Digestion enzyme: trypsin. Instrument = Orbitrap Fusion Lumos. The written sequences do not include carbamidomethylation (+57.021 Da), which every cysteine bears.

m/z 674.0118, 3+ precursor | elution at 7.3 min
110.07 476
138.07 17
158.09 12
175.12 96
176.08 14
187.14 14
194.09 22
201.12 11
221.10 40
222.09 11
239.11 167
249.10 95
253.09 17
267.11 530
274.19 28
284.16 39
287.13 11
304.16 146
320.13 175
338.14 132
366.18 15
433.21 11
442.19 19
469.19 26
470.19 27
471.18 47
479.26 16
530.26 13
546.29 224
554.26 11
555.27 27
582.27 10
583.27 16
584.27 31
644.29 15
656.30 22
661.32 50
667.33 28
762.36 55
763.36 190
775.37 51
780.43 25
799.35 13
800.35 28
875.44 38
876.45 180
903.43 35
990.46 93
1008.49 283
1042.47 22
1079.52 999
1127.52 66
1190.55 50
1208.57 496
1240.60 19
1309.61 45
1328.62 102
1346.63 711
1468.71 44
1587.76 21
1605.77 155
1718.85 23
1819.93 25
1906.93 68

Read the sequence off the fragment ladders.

Precursor neutral mass is 2019.014 Da (m/z 674.0118, charge state 3+).

Stepping through the y ions from the C-terminus, beginning from water plus a proton (19.018):
y1 175.12: +156.10 = R
y2 274.19: +99.07 = V
y(n) 775.37: +501.18 = a gap that this step does not resolve
y(n) 903.43: +128.06 = Q
y(n) 990.46: +87.03 = S
y(n) 1127.52: +137.06 = H
y(n) 1240.60: +113.08 = L/I
y(n) 1468.71: +228.11 = a gap that may be D + L/I, or E + V, or M + P (this step gives no order)
y(n) 1605.77: +137.06 = H
y(n) 1718.85: +113.08 = L/I
y(n) 1906.93: +188.08 = a gap that may be G + M, or S + T (this step gives no order)
Delta (MH+ - last y): 113.09 = L/I

Beginning at a proton (1.007), read the b ions from the N-terminus:
b2 201.12: +200.11 = a gap that may be L/I + S, or T + V (this step gives no order)
b(n) 667.33: +466.21 = a gap that this step does not resolve
b(n) 780.43: +113.10 = L/I

Joining the ladders at b 201.12 and y 1906.93: 87.02 = S
Joining the ladders at b 201.12 and y 1718.85: 101.06 = T
Joining the ladders at b 667.33 and y 1468.71: 115.01 = D

These singly charged ions give only part of the sequence: LSTLHDLLHSQ[501.18 Da]VR. L is written for L/I.

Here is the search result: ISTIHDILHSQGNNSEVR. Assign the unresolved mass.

The gap of 501.18 is GNNSE, calculated 501.182.
Whole peptide: calculated 2019.013 Da, measured 2019.014.

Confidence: 0.98
Explained peaks: 110.07: immonium H, 158.09: y1-NH3, 175.12: y1, 201.12: b2, 274.19: y2, 284.16: b3-H2O, 366.18: int(IHD), 479.26: int(IHDI), 667.33: b6, 775.37: y7, 780.43: b7, 903.43: y8, 990.46: y9, 1127.52: y10, 1240.60: y11, 1468.71: y13, 1587.76: y14-H2O, 1605.77: y14, 1718.85: y15, 1906.93: y17